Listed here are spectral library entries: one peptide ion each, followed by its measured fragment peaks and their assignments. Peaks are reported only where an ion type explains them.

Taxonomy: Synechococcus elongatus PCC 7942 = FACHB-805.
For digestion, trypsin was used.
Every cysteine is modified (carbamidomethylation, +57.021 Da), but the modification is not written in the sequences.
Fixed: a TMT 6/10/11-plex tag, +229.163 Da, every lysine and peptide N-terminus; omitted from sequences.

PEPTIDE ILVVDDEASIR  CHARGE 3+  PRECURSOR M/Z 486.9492
158.092 <8> y1-17
175.119 <28> y1
230.170 <100> tag ion
271.176 <5> y2-17
288.203 <7> y2
315.260 <9> a1
343.254 <30> b1
375.235 <6> y3
446.272 <15> y4
456.338 <41> b2
555.407 <32> b3
575.315 <8> y5
690.341 <7> y6
805.369 <11> y7
Confidence: secure

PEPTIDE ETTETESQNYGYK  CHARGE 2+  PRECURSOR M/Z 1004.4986
230.170 <100> tag ion
331.218 <25> a1
359.212 <48> b1
376.276 <61> y1
432.265 <12> a2
460.260 <29> b2
539.339 <17> y2
596.361 <59> y3
662.356 <13> a4
690.351 <42> b4
759.424 <29> y4
773.388 <11> b5-18
791.399 <24> b5
873.466 <26> y5
892.450 <14> a6
920.443 <29> b6
995.492 <23> precursor-18^2
1001.524 <18> y6
1088.558 <27> y7
1217.597 <15> y8
1249.573 <41> b9
1318.649 <16> y9
Confidence: secure

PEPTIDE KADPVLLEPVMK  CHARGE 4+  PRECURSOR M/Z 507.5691
230.170 <100> tag ion
376.276 <27> y1
387.250 <96> b3^2
435.777 <21> b4^2
485.311 <65> b5^2
541.853 <69> b6^2
598.395 <17> b7^2
606.385 <18> y3
662.916 <14> b8^2
703.437 <17> y4
773.492 <5> b3
Confidence: secure

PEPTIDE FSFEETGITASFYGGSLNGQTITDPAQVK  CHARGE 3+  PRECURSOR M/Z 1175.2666
120.081 <17> immonium F
136.076 <15> immonium Y
215.139 <5> int IT
230.170 <37> tag ion
297.156 <9> int PAQ
376.276 <47> y1
377.239 <7> b1
464.271 <6> b2
475.345 <25> y2
603.403 <16> y3
611.340 <7> b3
674.440 <5> y4
740.382 <15> b4
771.493 <100> y5
869.424 <19> b5
886.520 <14> y6
970.473 <16> b6
987.568 <29> y7
1027.494 <41> b7
1100.652 <8> y8
1112.584 <8> a8
1140.578 <31> b8
1201.701 <10> y9
1223.617 <5> b9-18
1241.626 <11> b9
1294.648 <5> b10-18
1295.656 <5> b10-18 iso1
1312.657 <7> b10
1313.658 <7> b10 iso1
1381.686 <11> b11-18
1386.779 <4> y11
1399.692 <8> b11
1400.698 <10> b11 iso1
1528.754 <5> b12-18
1529.753 <6> b12-18 iso1
2194.153 <5> y19-18
Confidence: secure

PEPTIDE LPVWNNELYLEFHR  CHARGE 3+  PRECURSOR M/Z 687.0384
110.072 <42> immonium H
112.087 <6> immonium R-17
120.081 <37> immonium F
136.076 <53> immonium Y
158.093 <12> y1-17
159.092 <53> immonium W
169.134 <12> int PV-28
175.119 <64> y1
197.129 <10> int PV
226.082 <6> int NE-18
230.171 <100> tag ion
244.093 <7> int NE
285.135 <7> int FH
295.152 <8> y2-17
312.178 <9> y2
315.260 <15> a1
343.255 <53> b1
440.307 <14> b2
459.247 <18> y3
511.381 <21> a3
539.376 <75> b3
588.289 <18> y4
697.461 <7> a4
701.373 <29> y5
725.455 <20> b4
839.499 <13> b5
864.436 <39> y6
953.540 <7> b6
977.521 <19> y7
1082.584 <11> b7
1106.559 <6> y8
Confidence: secure

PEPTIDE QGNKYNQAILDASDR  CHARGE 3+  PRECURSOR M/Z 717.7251
112.087 <8> immonium R-17
136.076 <5> immonium Y
158.092 <10> y1-17
175.119 <100> y1
230.171 <78> tag ion
273.119 <9> y2-17
330.234 <10> a1
358.229 <20> b1
360.151 <10> y3-17
431.189 <5> y4-17
443.779 <16> b4^2
448.215 <94> y4
525.313 <8> b5^2
563.242 <10> y5
582.334 <18> b6^2
646.362 <50> b7^2
673.368 <7> b8-17^2
673.868 <8> b8-17^2 iso1
676.327 <10> y6
681.881 <48> b8^2
712.052 <25> precursor-17^3
738.424 <22> b9^2
789.410 <14> y7
794.966 <10> b10^2
843.963 <8> b11-17^2
852.478 <34> b11^2
860.448 <14> y8
897.471 <15> y14^2
988.508 <14> y9
1102.552 <8> y10
Confidence: secure